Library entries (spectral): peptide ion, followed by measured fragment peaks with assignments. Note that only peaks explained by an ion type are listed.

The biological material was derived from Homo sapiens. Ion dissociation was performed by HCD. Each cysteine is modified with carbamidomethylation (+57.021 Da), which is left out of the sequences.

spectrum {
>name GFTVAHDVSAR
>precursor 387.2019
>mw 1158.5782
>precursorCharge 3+
110.0723 20.0% <immonium H>, 120.0818 100.0% <immonium F>, 158.0933 3.1% <y1-17>, 173.1296 41.2% <internal-TV-28>, 175.1201 15.7% <y1>,
177.1033 66.5% <a2>, 181.1098 7.5% <internal-AH-28>, 183.1141 3.4% <internal-TV-18>, 187.1082 2.6% <internal-VS>, 201.1248 13.4% <internal-TV>,
205.0986 7.3% <b2>, 209.1045 16.8% <internal-AH>, 246.1574 1.6% <y2>, 253.0953 5.5% <internal-HD>, 288.1351 2.0% <b3-18>,
298.1548 1.8% <b6-18^2>, 308.1734 1.8% <internal-VAH>, 316.1631 2.2% <y3-17>, 324.1324 8.0% <internal-AHD>, 333.1902 25.0% <y3>,
342.6770 57.3% <y6^2>, 355.6665 2.2% <b7-18^2>, 369.1902 2.3% <y7-18^2>, 378.1955 33.7% <y7^2>, 423.2007 5.4% <internal-VAHD>,
427.7294 8.6% <y8^2>, 432.2592 42.8% <y4>, 478.2565 8.7% <y9^2>, 484.2417 1.7% <b10-18^2>, 547.2882 65.4% <y5>,
684.3469 20.9% <y6>, 755.3823 36.1% <y7>
}
Confidence in the match: secure, 99%

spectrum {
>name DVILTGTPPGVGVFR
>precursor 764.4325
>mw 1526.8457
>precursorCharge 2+
120.0820 6.4% <immonium F>, 187.1095 31.7% <a2>, 215.1041 57.7% <b2>, 215.1391 6.1% <internal-LT>, 310.2159 4.0% <internal-ILT-18>,
328.1904 48.6% <b3>, 328.2252 7.2% <internal-ILT>, 414.7430 14.0% <y8^2>, 441.2771 3.8% <b4>, 478.2805 7.4% <y4>,
731.4269 18.2% <y7>, 828.4760 100.0% <y8>, 929.5305 4.3% <y9>, 968.5422 12.2% <y10-18>, 986.5482 41.9% <y10>,
1069.5806 12.7% <y11-18>, 1087.5961 33.2% <y11>, 1182.6611 5.3% <y12-18>
}
Confidence in the match: secure, 99%

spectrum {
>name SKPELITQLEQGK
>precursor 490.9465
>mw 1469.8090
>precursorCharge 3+
129.1028 79.4% <y1-18>, 130.0871 11.6% <y1-17>, 147.1131 17.5% <y1>, 197.1291 8.5% <internal-IT-18>, 199.1086 15.1% <b2-17>,
204.1348 26.9% <y2>, 215.1396 9.4% <internal-IT>, 216.1350 25.0% <b2>, 227.1033 43.4% <internal-PE>, 230.1145 27.6% <internal-TQ>,
314.1829 17.3% <y3-18>, 315.1662 24.8% <y3-17>, 332.1943 32.5% <y3>, 340.1878 66.0% <internal-PEL>, 342.6884 13.9% <y6-18^2>,
343.1965 10.1% <internal-ITQ>, 371.1933 9.9% <internal-QLE>, 393.7045 8.5% <y7-17^2>, 442.2339 9.9% <b4>, 443.2263 32.0% <y4-18>,
453.2726 20.1% <internal-PELI>, 461.2366 52.6% <y4>, 468.2830 7.6% <internal-KPEL>, 537.3046 9.3% <b5-18>, 538.2910 27.8% <b5-17>,
555.3165 62.0% <b5>, 574.3219 100.0% <y5>, 619.3463 14.6% <y11-18^2>, 651.3731 8.0% <b6-17>, 668.4056 29.3% <b6>,
684.3723 13.7% <y6-18>, 685.3558 45.2% <y6-17>, 702.3793 32.5% <y6>, 803.4264 62.6% <y7>, 897.5016 11.6% <b8>
}
Confidence in the match: secure, 99%